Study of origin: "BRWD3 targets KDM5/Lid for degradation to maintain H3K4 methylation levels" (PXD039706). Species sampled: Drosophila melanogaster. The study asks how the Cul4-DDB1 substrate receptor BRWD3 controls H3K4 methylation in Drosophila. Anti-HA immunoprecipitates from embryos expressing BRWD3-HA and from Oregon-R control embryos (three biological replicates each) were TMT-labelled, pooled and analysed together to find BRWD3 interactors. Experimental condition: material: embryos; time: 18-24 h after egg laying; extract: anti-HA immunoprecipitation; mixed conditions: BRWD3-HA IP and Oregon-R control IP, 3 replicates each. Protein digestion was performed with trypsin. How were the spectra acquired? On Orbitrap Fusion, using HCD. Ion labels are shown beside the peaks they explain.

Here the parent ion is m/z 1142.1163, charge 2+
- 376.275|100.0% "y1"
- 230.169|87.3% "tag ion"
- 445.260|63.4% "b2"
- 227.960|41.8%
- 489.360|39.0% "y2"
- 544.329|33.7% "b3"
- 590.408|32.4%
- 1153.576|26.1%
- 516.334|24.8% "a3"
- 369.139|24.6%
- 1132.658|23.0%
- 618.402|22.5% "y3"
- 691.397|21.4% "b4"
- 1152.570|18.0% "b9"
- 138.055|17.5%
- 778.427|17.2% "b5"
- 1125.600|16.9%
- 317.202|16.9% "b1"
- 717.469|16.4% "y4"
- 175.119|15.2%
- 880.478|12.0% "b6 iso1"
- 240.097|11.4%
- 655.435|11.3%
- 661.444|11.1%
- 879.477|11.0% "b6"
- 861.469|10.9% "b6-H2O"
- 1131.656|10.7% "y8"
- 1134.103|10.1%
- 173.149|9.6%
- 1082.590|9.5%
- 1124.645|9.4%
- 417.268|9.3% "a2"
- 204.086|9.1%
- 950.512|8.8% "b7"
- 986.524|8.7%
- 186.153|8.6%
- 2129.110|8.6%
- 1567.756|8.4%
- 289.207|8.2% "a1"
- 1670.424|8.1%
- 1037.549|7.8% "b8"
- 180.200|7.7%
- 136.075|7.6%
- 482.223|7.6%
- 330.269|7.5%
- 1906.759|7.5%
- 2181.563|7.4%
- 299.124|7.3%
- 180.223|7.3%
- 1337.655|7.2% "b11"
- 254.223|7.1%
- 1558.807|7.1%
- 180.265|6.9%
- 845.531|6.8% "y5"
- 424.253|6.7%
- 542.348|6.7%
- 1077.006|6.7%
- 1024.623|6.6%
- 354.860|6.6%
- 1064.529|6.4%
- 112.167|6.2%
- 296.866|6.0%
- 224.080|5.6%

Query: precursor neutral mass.
The neutral mass is 2282.218 Da, from (m/z − 1.00728) × 2.

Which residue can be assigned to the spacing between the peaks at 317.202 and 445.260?
The distance between the peaks is 128.058, which fits the residue mass of glutamine (Q), 128.059.

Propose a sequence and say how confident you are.
(+229.16)-SQVFSTASDGQTQVEIK(+229.16)
P(correct): 99%
Runners-up: none

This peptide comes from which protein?
Heat shock 70 kDa protein cognate 5 (Hsc70-5, P29845), residues 469 to 485.